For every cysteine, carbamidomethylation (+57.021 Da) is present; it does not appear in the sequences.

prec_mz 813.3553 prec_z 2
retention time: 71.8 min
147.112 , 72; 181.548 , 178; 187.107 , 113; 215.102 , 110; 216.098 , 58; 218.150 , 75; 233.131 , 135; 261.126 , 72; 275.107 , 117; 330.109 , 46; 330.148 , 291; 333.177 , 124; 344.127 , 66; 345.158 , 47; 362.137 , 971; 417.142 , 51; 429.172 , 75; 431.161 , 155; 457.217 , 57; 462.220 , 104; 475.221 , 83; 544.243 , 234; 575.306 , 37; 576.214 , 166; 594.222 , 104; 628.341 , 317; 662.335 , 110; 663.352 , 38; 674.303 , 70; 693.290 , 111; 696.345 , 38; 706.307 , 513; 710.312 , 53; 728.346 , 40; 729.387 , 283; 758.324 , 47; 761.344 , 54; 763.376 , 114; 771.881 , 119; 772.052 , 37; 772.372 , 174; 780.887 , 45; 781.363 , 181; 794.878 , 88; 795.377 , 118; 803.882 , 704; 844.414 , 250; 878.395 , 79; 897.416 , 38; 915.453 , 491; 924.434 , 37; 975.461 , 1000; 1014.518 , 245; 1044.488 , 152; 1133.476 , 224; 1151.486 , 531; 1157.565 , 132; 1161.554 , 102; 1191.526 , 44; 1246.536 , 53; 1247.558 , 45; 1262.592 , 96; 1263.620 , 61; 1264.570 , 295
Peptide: DVM[Oxidation]ICP[Oxidation]DTSLEDAK (0.75); else something else (0.25)
Matched peaks: 147.112 y1, 187.107 a2, 215.102 b2, 218.150 y2, 333.177 y3, 344.127 b3-H2O, 362.137 b3, 457.217 b4-H2O, 462.220 y4, 475.221 b4, 575.306 y5, 662.335 y6, 674.303 y12-CH4SO++, 706.307 y12++, 763.376 y7, 1133.476 y10-H2O, 1151.486 y10, 1247.558 y11-NH3, 1264.570 y11

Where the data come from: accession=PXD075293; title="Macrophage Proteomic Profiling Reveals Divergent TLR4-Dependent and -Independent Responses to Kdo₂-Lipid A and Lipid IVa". Organism of origin: Mus musculus. Immortalized mouse bone-marrow-derived macrophages were stimulated with hexa-acylated Kdo2-lipid A or tetra-acylated lipid IVa extracellularly, by transfection, or by Pam3CSK4 priming followed by transfection (non-canonical inflammasome stimulation), and profiled by label-free proteomics. These runs are a pilot comparing acyloxyacyl hydrolase (AOAH) knockout and wild-type macrophages under double stimulation with Kdo2-lipid A. Recorded for this sample: strain: immortalized bone-marrow-derived macrophages (iBMDM); material: cells; genotype: wild type; treatment: Pam3CSK4 priming then transfected Kdo2-lipid A (double stimulation); time: 6 h priming then 24 h transfection. The proteins were cleaved with trypsin. Spectra from LTQ Orbitrap Elite, fragmentation method HCD.